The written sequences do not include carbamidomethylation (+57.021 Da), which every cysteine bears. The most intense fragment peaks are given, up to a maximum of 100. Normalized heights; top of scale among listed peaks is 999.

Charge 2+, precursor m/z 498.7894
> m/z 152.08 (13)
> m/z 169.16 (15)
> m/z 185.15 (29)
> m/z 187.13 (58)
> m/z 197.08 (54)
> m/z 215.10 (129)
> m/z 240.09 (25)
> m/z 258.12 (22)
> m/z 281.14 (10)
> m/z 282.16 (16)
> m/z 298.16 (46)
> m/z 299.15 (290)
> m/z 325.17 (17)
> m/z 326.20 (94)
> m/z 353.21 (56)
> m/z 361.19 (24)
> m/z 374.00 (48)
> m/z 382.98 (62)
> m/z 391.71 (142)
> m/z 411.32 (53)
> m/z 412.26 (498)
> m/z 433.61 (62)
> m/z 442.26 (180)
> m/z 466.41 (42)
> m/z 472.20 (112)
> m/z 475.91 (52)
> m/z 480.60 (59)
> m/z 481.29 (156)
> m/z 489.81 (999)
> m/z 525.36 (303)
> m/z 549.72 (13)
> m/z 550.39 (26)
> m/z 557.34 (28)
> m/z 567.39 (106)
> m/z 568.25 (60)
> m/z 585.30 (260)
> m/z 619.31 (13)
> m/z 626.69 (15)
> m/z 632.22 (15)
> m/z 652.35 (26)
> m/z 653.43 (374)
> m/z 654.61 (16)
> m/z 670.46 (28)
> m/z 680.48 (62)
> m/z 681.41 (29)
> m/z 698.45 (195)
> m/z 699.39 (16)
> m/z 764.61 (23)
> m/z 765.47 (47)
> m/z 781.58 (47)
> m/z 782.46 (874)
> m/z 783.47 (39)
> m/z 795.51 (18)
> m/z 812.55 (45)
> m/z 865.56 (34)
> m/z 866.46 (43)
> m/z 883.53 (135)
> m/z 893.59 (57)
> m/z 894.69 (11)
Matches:
- LTEQILNR[+10.0083] (0.50)
- ITEQILNR[+10.0083] (0.50)
Precursor neutral mass: 995.564 Da
Fragment assignments (best match): y1 = 185.15; y2 = 299.15; y3 = 412.26; y4 = 525.36; y5 = 653.43; y6 = 782.46; y6²⁺ = 391.71; y7 = 883.53; y7²⁺ = 442.26; b2 = 215.10; b4 = 472.20; b5 = 585.30; b6 = 698.45; b7 = 812.55; y6-NH3 = 765.47; y7-H2O = 865.56; y7-NH3 = 866.46; b2-H2O = 197.08; b3-H2O = 326.20; b5-H2O = 567.39; b6-H2O = 680.48; a2 = 187.13; a5 = 557.34; a6 = 670.46; precursor-H2O²⁺ = 489.81; y5 M+1 = 654.61; b6 M+1 = 699.39; y6 M+1 = 783.47

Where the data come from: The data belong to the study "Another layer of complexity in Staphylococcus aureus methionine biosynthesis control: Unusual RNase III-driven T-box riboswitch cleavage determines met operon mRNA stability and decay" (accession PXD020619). Sample from Staphylococcus aureus subsp. aureus str. Newman. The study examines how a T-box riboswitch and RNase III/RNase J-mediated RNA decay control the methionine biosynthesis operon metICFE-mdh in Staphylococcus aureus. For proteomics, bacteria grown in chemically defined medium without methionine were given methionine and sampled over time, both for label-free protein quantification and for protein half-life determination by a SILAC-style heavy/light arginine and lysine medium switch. Conditions of this sample: strain: Newman; material: cells; medium: chemically defined medium without methionine; treatment: methionine addition after methionine deprivation; dose: 10 mM methionine. The peptides come from proteins digested with trypsin. Fragments were measured at unit resolution, so match them within 0.5 m/z.